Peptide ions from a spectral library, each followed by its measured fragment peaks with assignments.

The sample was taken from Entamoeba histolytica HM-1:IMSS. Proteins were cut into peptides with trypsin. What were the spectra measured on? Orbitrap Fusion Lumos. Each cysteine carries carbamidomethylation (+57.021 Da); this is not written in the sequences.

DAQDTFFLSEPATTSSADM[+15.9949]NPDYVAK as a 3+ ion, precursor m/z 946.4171
> {201.124, 69} "y2-NH3"
> {217.082, 34} "int. DT"
> {218.150, 100} "y2"
> {229.118, 52}
> {244.093, 38} "int. QD"
> {244.213, 42}
> {252.134, 31} "int. PAT-H2O"
> {270.145, 36} "int. PAT"
> {315.130, 41} "b3"
> {317.218, 49} "y3"
> {346.141, 25}
> {353.182, 21}
> {430.157, 27} "b4"
> {480.282, 32} "y4"
> {513.194, 25} "b5-H2O"
> {531.205, 47} "b5"
> {660.263, 34} "b6-H2O"
> {678.272, 23} "b6"
> {692.360, 92} "y6"
> {788.414, 46}
> {806.403, 45} "y7"
> {825.340, 33} "b7"
> {833.374, 26} "y16-H2O++"
> {842.380, 50} "y16++"
> {889.462, 37}
> {938.420, 22} "b8"
> {953.441, 33} "y8"
> {1004.479, 38}
> {1045.524, 21}
> {1068.467, 51} "y9"
> {1117.577, 25}
> {1139.495, 40} "y10"
> {1162.551, 30}
> {1226.535, 50} "y11"
> {1249.573, 21} "y12-CH4SO"
> {1313.566, 51} "y12"
> {1414.614, 39} "y13"
> {1515.671, 21} "y14"
> {1619.735, 23}
> {1683.757, 46} "y16"
Certainty: 99%

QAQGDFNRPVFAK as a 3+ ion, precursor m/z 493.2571
> {154.097, 27}
> {155.081, 100}
> {172.108, 24} "a2"
> {175.119, 12}
> {182.092, 36} "b2-H2O"
> {183.076, 53} "b2-NH3"
> {197.128, 21} "int. PV"
> {200.103, 28} "b2"
> {200.140, 13} "y2-H2O"
> {218.150, 50} "y2"
> {244.213, 60}
> {300.203, 13}
> {311.135, 20} "b3-NH3"
> {319.111, 16}
> {365.219, 26} "y3"
> {416.246, 12} "y7++"
> {420.887, 18}
> {450.210, 11} "b8-H2O++"
> {466.182, 16}
> {482.200, 18} "b5-H2O"
> {487.254, 67} "p-H2O+++"
> {489.780, 46} "y8++"
> {534.270, 21}
> {548.270, 41} "b10-H2O++"
> {561.340, 22} "y5"
> {575.804, 74} "y10++"
> {597.304, 18}
> {607.807, 19}
> {621.805, 52} "b11-H2O++"
> {630.829, 16} "y11-H2O++"
> {631.321, 67} "y11-NH3++"
> {639.833, 18} "y11++"
> {657.322, 22} "b12-H2O++"
> {701.300, 17}
> {829.355, 13}
> {897.418, 16}
> {933.459, 17}
> {1004.494, 14}
> {1044.487, 18}
> {1115.526, 18}
Certainty: 99%

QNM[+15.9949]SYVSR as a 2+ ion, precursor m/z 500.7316
> {120.081, 22}
> {129.102, 49}
> {130.086, 17}
> {136.061, 10}
> {147.113, 16}
> {158.092, 12} "y1-NH3"
> {169.061, 13}
> {175.119, 34} "y1"
> {176.038, 17}
> {178.053, 18}
> {197.104, 20}
> {198.088, 20}
> {204.135, 13}
> {225.098, 26} "b2-H2O"
> {226.082, 29} "b2-NH3"
> {243.109, 12} "b2"
> {245.125, 15} "y2-NH3"
> {262.151, 84} "y2"
> {291.167, 13}
> {309.118, 12}
> {361.219, 84} "y3"
> {373.118, 26} "b3-NH3"
> {420.208, 13}
> {442.700, 16}
> {451.214, 35}
> {451.708, 24}
> {459.724, 100}
> {483.211, 20}
> {491.723, 84} "p-H2O++"
> {514.193, 14}
> {524.282, 81} "y4"
> {567.276, 20}
> {593.304, 25} "y5-H2O"
> {611.314, 99} "y5"
> {694.351, 48} "y6-CH4SO"
> {751.362, 18}
> {758.350, 21} "y6"
> {808.398, 15} "y7-CH4SO"
> {815.359, 16}
> {872.390, 17} "y7"
Certainty: 99%

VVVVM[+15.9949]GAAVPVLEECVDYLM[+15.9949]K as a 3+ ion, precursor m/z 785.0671
> {169.133, 47} "int. VP-CO"
> {171.149, 28} "a2"
> {197.128, 46} "int. VP"
> {199.144, 37} "b2"
> {215.139, 14} "int. LE-CO"
> {233.165, 16}
> {243.134, 24} "int. LE"
> {294.148, 39} "y2"
> {298.212, 24} "b3"
> {310.212, 17} "int. PVL"
> {347.137, 13} "int. M[+15.9949]GAA"
> {407.232, 21} "y3"
> {439.255, 18} "int. PVLE"
> {446.207, 23}
> {470.270, 10}
> {474.239, 10}
> {506.298, 11} "y4-CH4SO"
> {545.274, 37}
> {570.295, 26} "y4"
> {573.306, 12}
> {621.323, 17} "y5-CH4SO"
> {644.342, 53}
> {672.375, 23} "b7"
> {679.412, 10} "b8-CH4SO"
> {685.322, 39} "y5"
> {720.392, 14} "y6-CH4SO"
> {743.411, 100} "b8"
> {842.480, 87} "b9"
> {880.423, 17} "y7-CH4SO"
> {942.422, 11}
> {944.421, 31} "y7"
> {1009.465, 18} "y8-CH4SO"
> {1038.601, 11} "b11"
> {1073.463, 29} "y8"
> {1138.506, 20} "y9-CH4SO"
> {1202.506, 30} "y9"
> {1251.592, 16} "y10-CH4SO"
> {1315.588, 22} "y10"
> {1447.711, 11} "y12-CH4SO"
> {1511.712, 16} "y12"
Certainty: 99%